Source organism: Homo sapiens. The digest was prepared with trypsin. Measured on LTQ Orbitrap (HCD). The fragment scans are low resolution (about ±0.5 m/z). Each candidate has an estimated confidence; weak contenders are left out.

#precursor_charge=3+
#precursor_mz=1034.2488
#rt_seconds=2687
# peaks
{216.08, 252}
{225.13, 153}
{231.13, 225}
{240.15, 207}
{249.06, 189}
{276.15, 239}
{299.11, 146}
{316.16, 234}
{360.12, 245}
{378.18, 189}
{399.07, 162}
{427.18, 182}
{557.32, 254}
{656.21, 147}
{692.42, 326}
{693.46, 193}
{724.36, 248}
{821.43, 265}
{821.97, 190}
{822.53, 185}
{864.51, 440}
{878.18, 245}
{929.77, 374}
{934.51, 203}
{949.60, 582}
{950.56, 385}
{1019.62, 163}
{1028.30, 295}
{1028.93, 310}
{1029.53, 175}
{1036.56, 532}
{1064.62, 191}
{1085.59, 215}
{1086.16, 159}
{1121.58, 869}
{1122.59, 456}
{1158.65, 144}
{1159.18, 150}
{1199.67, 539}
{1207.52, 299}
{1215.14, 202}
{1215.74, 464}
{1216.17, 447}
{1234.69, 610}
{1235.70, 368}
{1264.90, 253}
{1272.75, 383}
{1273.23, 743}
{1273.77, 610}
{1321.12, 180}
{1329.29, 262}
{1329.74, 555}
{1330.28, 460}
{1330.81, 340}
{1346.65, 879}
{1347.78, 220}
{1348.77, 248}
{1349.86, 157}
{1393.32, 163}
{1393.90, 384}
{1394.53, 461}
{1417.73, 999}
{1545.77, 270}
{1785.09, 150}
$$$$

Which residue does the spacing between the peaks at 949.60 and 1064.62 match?
The spacing of 115.02 matches aspartate (D), whose residue mass is 115.03.

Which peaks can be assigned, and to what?
mz,ion
316.16,b2
427.18,b3-NH3
557.32,b4
692.42,y6
693.46,y6 13C
821.43,y7
934.51,b15^2
949.60,y8
950.56,y8 13C
1064.62,y9
1121.58,y10
1122.59,y10 13C
1158.65,y20^2
1215.14,y21^2
1234.69,y11
1235.70,y11 13C
1272.75,y22^2
1329.74,y23^2
1393.32,y24^2
1785.09,y16

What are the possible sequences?
WEKLDNFINRPVKLIIGDKEIFGISR [99%]

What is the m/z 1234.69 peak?
mz=1234.69; ion=y11; description=the last 11 residues (IGDKEIFGISR), charge 1+